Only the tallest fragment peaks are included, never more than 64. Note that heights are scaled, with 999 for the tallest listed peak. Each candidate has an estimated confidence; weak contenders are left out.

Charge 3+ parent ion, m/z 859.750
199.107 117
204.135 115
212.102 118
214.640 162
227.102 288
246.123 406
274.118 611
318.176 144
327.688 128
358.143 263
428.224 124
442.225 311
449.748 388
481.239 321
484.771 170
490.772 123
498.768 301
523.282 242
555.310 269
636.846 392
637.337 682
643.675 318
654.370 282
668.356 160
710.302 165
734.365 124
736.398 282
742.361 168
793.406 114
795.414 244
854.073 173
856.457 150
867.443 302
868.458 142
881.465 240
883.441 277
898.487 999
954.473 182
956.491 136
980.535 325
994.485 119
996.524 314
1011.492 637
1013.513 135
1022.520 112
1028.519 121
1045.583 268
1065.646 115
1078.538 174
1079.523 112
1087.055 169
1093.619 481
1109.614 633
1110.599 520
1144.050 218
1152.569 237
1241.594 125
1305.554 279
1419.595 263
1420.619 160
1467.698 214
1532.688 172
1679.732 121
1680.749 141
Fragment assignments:
int. PE-CO 199.107
y3^2 214.640
int. PE 227.102
a2 246.123
b2 274.118
y5^2 327.688
y7^2 449.748
y8^2 523.282
y10^2 636.846
y5-NH3 637.337
y5 654.370
b12^2 710.302
p-NH3^3 854.073
y7-NH3 881.465
y7 898.487
y16-NH3^2 956.491
y17-H2O^2 1013.513
y17^2 1022.520
y8-NH3 1028.519
y18-NH3^2 1078.538
y18^2 1087.055
y19-NH3^2 1144.050
y19^2 1152.569
b11 1305.554
b12 1419.595
b13 1532.688
b14 1679.732
b14+i 1680.749
Interpretation: SWMEDSLNRADNIFPFPERPR, probability 0.90
Mods: none; Elemental formula: C114H169N33O34S; Intensity explained: 46%; Bond coverage: 9 of 20; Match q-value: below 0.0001; Protein match: Cytoplasmic polyadenylation element-binding protein 4 (Cpeb4, Q7TN98); Residues the ladder does not order: S1-W2, D5-D11, P15-F16, P17-E18, R19-R21
Further peaks fit a co-eluting peptide: THLRDMIILPEM[+15.9949]VGSMVGVYNGK (3+), giving y2 204.135, y3 318.176, y4 481.239, y7 736.398, y8 867.443, y9 954.473, b8 980.535, y10 1011.492, b9 1093.619

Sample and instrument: The material is from Mus musculus. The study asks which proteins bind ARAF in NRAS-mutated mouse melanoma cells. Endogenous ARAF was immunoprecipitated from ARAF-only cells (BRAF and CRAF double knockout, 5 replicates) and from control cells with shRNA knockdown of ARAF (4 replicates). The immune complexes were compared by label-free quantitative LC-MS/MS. Recorded for this sample: strain: NRAS-mutated mouse melanoma cells; material: cultured melanoma cells; medium: HAM F-12 with 10% fetal bovine serum; extract: anti-ARAF immunoprecipitation, on-bead tryptic digest. Cleaved with trypsin. Instrument: Q Exactive HF-X (fragmentation by HCD).